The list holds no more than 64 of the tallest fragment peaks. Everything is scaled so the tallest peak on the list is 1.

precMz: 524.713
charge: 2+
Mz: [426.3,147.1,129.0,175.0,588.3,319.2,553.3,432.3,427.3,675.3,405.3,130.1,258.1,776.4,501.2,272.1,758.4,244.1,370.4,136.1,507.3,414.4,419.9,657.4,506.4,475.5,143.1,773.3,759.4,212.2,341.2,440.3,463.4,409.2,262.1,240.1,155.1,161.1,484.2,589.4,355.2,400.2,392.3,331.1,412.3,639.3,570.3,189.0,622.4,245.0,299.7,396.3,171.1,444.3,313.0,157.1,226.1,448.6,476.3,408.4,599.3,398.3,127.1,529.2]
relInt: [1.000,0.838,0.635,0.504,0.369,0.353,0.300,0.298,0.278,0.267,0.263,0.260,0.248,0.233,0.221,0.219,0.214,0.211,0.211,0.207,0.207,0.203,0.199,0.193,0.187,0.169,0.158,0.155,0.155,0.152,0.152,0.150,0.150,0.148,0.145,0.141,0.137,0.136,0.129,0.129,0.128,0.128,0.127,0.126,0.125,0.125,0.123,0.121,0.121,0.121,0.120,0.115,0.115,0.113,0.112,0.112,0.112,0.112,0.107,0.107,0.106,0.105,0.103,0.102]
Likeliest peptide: SSTSSS(ph)LGDK
Certainty: probable
Lower-ranked matches: SSTSS(ph)SLGDK (unlikely)
The site of the modification is ambiguous.
Mods: phosphorylation on S6 | Calculated monoisotopic mass: 1047.4121 Da | Share of listed intensity explained: 35% | Protein match: Potassium voltage-gated channel subfamily A member 4 (Kcna4, Q61423) | Protein's organism: Mus musculus | Measured neutral mass: 1047.411 Da
Labelled peaks for the leading candidate: 129.0: y1-H2O, 147.1: y1 or a2, 157.1: b2-H2O, 175.0: b2, 258.1: b3-H2O, 262.1: y2, 319.2: y3, 432.3: y4, 501.2: y5-H3PO4, 588.3: y6-H3PO4, 589.4: y6-H3PO4+i, 599.3: y5, 675.3: y7-H3PO4, 773.3: y7, 776.4: y8-H3PO4

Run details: Organism of origin: Mus musculus. Recorded on Orbitrap Fusion Lumos. Fragment masses are of low resolution, good to about 0.5 m/z.